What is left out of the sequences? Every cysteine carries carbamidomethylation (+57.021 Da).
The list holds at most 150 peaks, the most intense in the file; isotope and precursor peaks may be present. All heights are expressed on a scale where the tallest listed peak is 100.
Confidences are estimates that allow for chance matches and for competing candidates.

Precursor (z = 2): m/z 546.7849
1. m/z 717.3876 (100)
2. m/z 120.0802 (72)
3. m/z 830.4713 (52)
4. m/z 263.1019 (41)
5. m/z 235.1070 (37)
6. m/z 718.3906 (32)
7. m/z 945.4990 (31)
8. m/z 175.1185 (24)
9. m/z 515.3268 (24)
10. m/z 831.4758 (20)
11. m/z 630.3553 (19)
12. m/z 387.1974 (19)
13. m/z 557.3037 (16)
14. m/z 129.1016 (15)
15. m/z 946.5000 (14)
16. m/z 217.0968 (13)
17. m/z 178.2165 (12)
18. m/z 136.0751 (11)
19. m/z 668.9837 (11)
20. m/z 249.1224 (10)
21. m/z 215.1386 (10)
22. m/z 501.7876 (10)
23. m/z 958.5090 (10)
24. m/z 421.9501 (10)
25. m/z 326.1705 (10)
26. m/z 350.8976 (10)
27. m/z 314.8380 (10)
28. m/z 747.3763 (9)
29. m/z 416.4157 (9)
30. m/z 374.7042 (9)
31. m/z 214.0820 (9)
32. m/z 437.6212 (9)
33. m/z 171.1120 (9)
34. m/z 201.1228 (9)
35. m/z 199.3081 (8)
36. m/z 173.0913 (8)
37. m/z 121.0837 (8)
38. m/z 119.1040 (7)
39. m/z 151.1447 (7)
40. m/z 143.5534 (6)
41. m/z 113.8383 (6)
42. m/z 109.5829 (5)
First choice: FDISDQVIR
How sure: 99%
Alternative assignments: n/a
Molecular formula: C48H77N13O16
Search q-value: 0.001
Taxon: Flavobacterium johnsoniae
Stretches of unproven order: Q6-I8
Interpreted peaks: 175.12: y1, 515.33: y4, 630.36: y5, 717.39: y6, 830.47: y7, 945.50: y8, 263.10: b2, 235.11: a2, 201.12: internal IS, 120.08: Imm-F, 121.08: Imm-F M+1, 718.39: y6 M+1, 831.48: y7 M+1, 946.50: y8 M+1

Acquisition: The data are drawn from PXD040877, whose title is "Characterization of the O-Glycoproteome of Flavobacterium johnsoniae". Sampled organism(s): Flavobacterium johnsoniae UW101. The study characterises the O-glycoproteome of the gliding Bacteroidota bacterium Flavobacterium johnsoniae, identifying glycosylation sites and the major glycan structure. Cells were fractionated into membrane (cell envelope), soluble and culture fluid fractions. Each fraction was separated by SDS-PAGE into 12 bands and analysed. For digestion, trypsin was used. The instrument was Orbitrap Fusion Lumos.